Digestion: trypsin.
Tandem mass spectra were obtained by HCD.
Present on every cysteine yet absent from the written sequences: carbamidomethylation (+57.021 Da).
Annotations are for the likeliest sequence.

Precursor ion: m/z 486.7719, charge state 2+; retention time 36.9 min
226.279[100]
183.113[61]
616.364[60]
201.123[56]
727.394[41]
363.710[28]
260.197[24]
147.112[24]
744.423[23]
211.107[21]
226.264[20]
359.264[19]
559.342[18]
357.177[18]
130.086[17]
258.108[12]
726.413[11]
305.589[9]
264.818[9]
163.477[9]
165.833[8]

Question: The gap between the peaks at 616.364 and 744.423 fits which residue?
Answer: Delta = 128.059; match: glutamine (Q) (residue mass 128.059).

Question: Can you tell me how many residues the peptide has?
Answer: The peptide is 9 residues long.

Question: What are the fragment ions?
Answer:
ion	m/z
y(1) +K	147.112
y(2) +L	260.197
y(3) +V	359.264
y(5) +AE	559.342
y(6) +G	616.364
y(7) +Q	744.423
b(3) +EVQ	357.177
y(1)-NH3	130.086
y(7)-H2O	726.413
y(7)-NH3	727.394
y(7)-H2O²⁺	363.710
b(2)-H2O	211.107
a(2)	201.123
int GAE	258.108

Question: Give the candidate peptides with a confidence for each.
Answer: EVQGAEVLK
Confidence: almost certain, 99%

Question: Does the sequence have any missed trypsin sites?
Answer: No.

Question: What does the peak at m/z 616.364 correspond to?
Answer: At m/z 616.364: y(6), corresponding to the last 6 residues (GAEVLK), charge 1+.

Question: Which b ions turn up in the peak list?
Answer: b3.

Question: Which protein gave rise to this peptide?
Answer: Uncharacterized protein (CHLRE_17g740261v5, A0A2K3CRP4, Chlamydomonas reinhardtii), residues 593 to 601.